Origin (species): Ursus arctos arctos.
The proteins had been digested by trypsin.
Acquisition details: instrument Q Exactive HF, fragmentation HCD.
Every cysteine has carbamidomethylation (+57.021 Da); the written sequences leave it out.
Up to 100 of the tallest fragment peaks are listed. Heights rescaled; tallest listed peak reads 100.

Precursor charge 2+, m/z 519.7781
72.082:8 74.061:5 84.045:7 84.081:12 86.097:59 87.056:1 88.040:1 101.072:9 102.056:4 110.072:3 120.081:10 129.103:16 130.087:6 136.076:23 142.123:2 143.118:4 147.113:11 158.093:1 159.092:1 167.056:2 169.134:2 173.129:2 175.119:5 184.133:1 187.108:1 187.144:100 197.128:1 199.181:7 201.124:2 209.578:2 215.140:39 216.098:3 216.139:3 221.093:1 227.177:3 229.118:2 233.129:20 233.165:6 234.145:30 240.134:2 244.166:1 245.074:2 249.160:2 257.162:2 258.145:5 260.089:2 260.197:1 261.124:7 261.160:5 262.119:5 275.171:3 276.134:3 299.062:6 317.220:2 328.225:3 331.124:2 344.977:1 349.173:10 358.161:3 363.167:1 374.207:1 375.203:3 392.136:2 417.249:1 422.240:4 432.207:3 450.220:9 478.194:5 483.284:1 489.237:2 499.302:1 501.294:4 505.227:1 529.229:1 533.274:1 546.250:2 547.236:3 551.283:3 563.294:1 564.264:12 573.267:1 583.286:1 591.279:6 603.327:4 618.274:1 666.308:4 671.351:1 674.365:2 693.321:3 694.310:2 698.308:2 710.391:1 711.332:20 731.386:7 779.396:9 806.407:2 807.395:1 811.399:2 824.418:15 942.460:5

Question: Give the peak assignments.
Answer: 147.113 y1 +K | 234.145 y2 +S | 349.173 y3 +N(+0.98) | 450.220 y4 +T | 564.264 y5 +N | 711.332 y6 +F | 824.418 y7 +I | 215.140 b2 +TL | 328.225 b3 +I | 129.103 y1-18 | 130.087 y1-17 | 432.207 y4-18 | 546.250 y5-18 | 547.236 y5-17 | 693.321 y6-18 | 694.310 y6-17 | 806.407 y7-18 | 807.395 y7-17 | 197.128 b2-18 | 74.061 a1 | 187.144 a2 | 199.181 internal-LI-28 | 216.098 internal-NT | 227.177 internal-LI | 233.165 internal-IF-28 | 261.160 internal-IF | 262.119 internal-FN | 331.124 internal-NTN(+0.98) | 363.167 internal-FNT | 375.203 internal-IFN | 478.194 internal-FNTN(+0.98) | 84.081 imm(K-17) | 86.097 imm(L/I) | 87.056 imm(N) | 120.081 imm(F)

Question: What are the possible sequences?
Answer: TLIFNTN(+0.98)SK
ID confidence: very high, 99%
Other contenders: none close

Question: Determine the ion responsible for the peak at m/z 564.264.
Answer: The peak at m/z 564.264 is the ion y5, which here means the last 5 residues (NTNSK), charge 1+.

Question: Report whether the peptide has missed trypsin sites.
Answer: Zero missed sites.

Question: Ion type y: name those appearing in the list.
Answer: y1, y2, y3, y4, y5, y6 and y7.

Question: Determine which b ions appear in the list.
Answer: b2 and b3.